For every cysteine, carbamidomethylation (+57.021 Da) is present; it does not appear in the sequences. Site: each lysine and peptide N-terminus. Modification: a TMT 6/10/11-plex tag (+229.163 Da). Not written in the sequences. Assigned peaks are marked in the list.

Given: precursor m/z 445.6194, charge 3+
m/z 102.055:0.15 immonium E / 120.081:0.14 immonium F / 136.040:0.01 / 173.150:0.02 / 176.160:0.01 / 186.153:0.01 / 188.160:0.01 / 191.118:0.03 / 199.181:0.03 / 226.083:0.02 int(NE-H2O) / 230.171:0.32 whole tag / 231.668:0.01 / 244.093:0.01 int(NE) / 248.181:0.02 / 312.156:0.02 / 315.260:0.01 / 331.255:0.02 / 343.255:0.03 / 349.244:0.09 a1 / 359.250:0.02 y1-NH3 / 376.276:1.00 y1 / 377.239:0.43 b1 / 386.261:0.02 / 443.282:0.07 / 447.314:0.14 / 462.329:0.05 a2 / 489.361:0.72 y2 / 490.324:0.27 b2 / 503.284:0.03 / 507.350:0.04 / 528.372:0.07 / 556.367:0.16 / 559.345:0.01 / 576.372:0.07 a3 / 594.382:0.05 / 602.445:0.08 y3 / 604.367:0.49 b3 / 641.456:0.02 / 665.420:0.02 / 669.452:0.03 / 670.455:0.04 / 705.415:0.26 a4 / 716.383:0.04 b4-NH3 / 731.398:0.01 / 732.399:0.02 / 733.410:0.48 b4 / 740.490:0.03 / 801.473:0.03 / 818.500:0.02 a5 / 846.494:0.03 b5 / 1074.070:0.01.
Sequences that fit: {"FLNELIK": "50%", "FLNELLK": "50%"}
The I/L forms fit the peaks equally well.
Precursor neutral mass: 1333.836 Da

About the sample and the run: Derived from Homo sapiens. Digestion: trypsin. Spectra were acquired on Q Exactive HF-X. The peak lists were processed by MaxQuant, which moves fragments of known charge to their 1+ m/z.